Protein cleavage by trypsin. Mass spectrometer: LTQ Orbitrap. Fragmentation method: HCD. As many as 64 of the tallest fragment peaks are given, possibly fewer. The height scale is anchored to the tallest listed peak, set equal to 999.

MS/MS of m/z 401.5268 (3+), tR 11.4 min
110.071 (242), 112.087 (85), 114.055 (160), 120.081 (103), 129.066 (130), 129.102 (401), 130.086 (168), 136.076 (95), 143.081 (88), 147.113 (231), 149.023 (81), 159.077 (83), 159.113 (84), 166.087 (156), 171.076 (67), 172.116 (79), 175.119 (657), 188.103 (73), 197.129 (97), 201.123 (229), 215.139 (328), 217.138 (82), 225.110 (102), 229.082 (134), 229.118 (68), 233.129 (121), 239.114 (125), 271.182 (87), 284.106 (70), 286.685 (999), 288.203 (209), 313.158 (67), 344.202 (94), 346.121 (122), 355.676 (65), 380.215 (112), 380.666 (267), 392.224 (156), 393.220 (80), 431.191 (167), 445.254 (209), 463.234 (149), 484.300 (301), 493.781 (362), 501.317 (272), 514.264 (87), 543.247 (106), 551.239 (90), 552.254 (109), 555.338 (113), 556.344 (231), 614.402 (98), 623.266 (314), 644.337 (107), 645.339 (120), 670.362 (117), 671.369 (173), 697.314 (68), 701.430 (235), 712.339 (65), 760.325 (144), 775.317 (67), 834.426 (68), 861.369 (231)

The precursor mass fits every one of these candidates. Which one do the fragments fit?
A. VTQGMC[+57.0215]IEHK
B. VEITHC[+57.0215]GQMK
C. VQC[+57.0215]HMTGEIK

B (VEITHC[+57.0215]GQMK).

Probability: 99%
Ions assigned: 147.113 -> y1 +K, 463.234 -> y4 +GQM, 623.266 -> y5 +C[+57.0215], 760.325 -> y6 +H, 380.666 -> y6 2+, 861.369 -> y7 +T, 431.191 -> y7 2+, 552.254 -> y9 2+ +EI, 229.118 -> b2 +VE, 129.102 -> y1-H2O, 130.086 -> y1-NH3, 543.247 -> y9-H2O 2+, 201.123 -> a2, 346.121 -> int. C[+57.0215]GQ, 110.071 -> imm(H)